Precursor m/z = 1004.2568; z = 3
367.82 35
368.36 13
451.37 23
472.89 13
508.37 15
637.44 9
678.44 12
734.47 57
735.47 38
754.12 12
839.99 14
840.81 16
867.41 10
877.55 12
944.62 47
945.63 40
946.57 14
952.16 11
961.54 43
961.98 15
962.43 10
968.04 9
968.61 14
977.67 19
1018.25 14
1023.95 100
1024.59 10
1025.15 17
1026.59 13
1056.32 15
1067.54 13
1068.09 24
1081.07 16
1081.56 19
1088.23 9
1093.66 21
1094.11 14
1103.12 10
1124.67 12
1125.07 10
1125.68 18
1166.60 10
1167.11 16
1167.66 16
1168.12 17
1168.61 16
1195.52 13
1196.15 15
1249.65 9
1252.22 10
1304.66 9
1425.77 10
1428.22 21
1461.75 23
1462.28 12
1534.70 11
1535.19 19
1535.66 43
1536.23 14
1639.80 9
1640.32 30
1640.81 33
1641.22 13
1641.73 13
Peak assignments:
y1 +K(+304.21) 451.37
y2 +G 508.37
y4 +GI 678.44
y6 +AQ 877.55
y19(2+) 1304.66
b10(2+) 839.99
b12(2+) +ED 961.98
b14(2+) +VI 1068.09
b15(2+) +A 1103.12
b16(2+) +Q 1167.66
b18(2+) +GI 1252.22
b6-17 944.62
b15-18(2+) 1094.11
Candidate peptides:
1. (+304.21)-VISELN(+0.98)GK(+304.21)NIEDVIAQGIGK(+304.21) (prob. 45%)
2. (+304.21)-VISELNGK(+304.21)N(+0.98)IEDVIAQGIGK(+304.21) (prob. 20%)
Positional isomers that this scan does not fully resolve.

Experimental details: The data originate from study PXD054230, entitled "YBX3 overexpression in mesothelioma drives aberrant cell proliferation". The biological source of the sample is Homo sapiens. Conditions of this sample: material: cultured cells; mixed conditions: mesothelioma patient-derived cell lines 7T, 8T, 13T and healthy primary control cells. Proteins were cut into peptides with trypsin. Run on Orbitrap Fusion Lumos, fragmented with CID. The fragment scans are low resolution (about ±0.5 m/z).